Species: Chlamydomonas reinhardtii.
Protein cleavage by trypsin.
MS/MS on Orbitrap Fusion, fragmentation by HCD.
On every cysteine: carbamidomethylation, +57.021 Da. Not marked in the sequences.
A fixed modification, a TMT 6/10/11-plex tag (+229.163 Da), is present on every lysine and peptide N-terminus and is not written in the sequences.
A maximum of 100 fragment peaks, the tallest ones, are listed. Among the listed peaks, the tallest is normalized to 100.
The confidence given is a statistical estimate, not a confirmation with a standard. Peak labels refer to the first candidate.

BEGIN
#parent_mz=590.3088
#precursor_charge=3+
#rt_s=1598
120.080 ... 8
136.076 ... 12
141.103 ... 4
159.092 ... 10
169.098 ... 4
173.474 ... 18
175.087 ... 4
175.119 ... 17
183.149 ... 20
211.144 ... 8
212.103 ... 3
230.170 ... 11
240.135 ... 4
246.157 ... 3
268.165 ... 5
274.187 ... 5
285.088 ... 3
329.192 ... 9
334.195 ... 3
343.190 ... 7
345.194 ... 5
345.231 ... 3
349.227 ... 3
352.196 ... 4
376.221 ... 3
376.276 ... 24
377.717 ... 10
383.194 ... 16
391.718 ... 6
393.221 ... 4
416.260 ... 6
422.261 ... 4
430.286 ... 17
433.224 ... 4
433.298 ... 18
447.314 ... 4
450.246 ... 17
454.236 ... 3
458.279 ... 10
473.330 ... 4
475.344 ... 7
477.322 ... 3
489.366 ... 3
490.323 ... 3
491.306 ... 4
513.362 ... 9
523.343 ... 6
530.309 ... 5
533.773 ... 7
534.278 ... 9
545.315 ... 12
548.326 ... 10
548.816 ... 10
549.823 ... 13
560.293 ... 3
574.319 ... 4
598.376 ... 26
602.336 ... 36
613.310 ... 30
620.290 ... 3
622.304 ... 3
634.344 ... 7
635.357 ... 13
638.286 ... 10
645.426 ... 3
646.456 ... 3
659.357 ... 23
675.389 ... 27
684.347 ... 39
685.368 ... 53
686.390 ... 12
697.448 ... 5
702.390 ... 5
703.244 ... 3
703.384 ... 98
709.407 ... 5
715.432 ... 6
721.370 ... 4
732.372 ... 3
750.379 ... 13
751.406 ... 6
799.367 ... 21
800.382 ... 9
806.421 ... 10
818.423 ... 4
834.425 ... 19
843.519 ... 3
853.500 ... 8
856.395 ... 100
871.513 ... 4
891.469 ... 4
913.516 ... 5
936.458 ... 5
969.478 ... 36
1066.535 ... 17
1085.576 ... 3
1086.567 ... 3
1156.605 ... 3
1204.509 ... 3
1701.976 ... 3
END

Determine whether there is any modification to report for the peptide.
No, none.

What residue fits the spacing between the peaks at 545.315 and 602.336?
The two peaks differ by 57.021; this matches glycine (G), residue mass 57.021.

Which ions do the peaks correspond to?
{"F immonium": 120.080, "Y immonium": 136.076, "y1": 175.119, "int. PL-CO": 183.149, "int. PL": 211.144, "tag ion": 230.170, "y2": 246.157, "int. PLG": 268.165, "b1": 345.194, "int. PLGD": 383.194, "y3": 393.221, "a2": 430.286, "y4-NH3": 433.224, "y4": 450.246, "b2": 458.279, "y10++": 533.773, "y10++ isotope": 534.278, "b3": 545.315, "b4": 602.336, "y5": 613.310, "a5": 675.389, "y6": 684.347, "b5-H2O": 685.368, "b5": 703.384, "y7": 799.367, "y8": 856.395, "b7": 913.516, "y9": 969.478, "y10": 1066.535, "b9": 1085.576, "b10": 1156.605}

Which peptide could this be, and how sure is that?
DISGTPLGDAYGFAR (prob. 99%)

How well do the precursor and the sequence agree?
Since the calculated m/z is 590.3071, the error works out to +2.9 ppm.

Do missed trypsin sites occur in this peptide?
It has none.

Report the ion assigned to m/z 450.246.
m/z 450.246 represents y4, namely the last 4 residues (GFAR), charge 1+.